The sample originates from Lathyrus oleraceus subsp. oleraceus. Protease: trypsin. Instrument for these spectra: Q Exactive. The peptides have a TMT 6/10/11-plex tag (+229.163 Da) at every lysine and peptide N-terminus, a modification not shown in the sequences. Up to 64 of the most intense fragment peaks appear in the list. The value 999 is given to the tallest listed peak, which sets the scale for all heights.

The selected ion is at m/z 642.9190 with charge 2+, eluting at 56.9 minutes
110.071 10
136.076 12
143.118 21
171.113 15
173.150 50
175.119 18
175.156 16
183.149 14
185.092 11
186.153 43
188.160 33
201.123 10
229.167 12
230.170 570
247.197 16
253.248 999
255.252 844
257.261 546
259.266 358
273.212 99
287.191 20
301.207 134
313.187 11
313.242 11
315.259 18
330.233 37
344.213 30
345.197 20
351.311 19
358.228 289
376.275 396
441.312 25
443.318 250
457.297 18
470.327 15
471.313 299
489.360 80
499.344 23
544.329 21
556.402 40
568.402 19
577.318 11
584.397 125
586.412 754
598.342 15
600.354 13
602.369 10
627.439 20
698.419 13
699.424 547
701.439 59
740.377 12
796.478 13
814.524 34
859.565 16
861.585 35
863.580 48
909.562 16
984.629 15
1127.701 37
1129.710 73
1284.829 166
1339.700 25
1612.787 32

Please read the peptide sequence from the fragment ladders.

The precursor at m/z 642.9190 with charge 2+ has a neutral mass of 1283.823 Da.

Reading the y ions from the C-terminus, with water plus a proton (19.018) as the start:
y1 376.275: +357.257 = K(+229.16)
y2 489.360: +113.085 = L/I
y3 586.412: +97.052 = P
y4 701.439: +115.027 = D
y5 814.524: +113.085 = L/I
y7 984.629: +170.105 = perhaps A + V, or G + L/I (order unknown)
From the last y ion up to MH+: 300.20 = A with the terminal +229.16

b series | from N-terminus | start H+ (1.007):
b1 301.207: +300.200 = A with the terminal +229.16
b2 358.228: +57.021 = G
b3 471.313: +113.085 = L/I
b4 584.397: +113.084 = L/I
b5 699.424: +115.027 = D
b6 796.478: +97.054 = P
b7 909.562: +113.084 = L/I
From the final b ion to the whole peptide (MH+ minus water): 357.26 = K(+229.16)

Matched to AGIIDPLK, 1283.822 Da calc. Note that the steps do not separate L from I.

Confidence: 99%
Fragment assignments: y3 586.412 | intact tag 230.170 | b5 699.424 | y1 376.275 | b3 471.313 | b2 358.228 | a3 443.318 | precursor 1284.829 | b1 301.207 | b4 584.397 | a1 273.212 | y2 489.360 | y4 701.439 | a4 556.402 | a2 330.233 | y5 814.524 | internal GI-CO 143.118 | y3-H2O 568.402 | b7 909.562 | internal GI 171.113 | y7 984.629 | b6 796.478